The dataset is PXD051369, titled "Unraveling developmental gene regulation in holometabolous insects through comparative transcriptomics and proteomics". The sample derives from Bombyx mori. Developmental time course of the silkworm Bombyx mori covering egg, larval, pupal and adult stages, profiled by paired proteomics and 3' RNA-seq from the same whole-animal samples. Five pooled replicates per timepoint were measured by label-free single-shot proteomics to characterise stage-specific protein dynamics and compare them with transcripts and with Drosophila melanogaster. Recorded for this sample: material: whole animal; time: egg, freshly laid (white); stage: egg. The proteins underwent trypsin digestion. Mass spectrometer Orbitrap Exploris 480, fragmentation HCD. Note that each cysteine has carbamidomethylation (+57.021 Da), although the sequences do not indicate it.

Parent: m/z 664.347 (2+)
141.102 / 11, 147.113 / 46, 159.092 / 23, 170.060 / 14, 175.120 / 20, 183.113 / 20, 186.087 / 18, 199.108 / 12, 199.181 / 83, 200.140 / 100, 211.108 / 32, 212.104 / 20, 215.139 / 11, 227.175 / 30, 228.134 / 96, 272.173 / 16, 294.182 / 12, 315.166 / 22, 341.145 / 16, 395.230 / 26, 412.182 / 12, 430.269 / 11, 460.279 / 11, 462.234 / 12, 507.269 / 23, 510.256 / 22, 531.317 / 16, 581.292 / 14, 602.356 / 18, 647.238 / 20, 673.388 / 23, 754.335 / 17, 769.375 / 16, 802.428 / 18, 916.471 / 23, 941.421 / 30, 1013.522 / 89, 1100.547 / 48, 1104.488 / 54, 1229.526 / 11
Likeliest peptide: NLSPNEAAAEAIK
Est. probability: 99%
PTMs: none
Elemental formula: C56H94N16O21
Calculated mass: 1326.6779 Da
Explained intensity: 55%
Cleavages seen: 9 of 12
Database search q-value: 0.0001
Protein: Ubiquitin-protein ligase E3A (101742545, A0A8R2AJC1)
Position in protein: 76-88
Organism: Bombyx mori
Neutral mass: 1326.679 Da
Peak annotations: 147.113 [y(1)+] | 460.279 [y(4)+] | 531.317 [y(5)+] | 602.356 [y(6)+] | 673.388 [y(7)+] | 802.428 [y(8)+] | 916.471 [y(9)+] | 1013.522 [y(10)+] | 507.269 [y(10)++] | 1100.547 [y(11)+] | 228.134 [b(2)+] | 315.166 [b(3)+] | 211.108 [b(2)-NH3+] | 200.140 [a(2)+] | 212.104 [int(PN)] | 341.145 [int(PNE)] | 412.182 [int(PNEA)]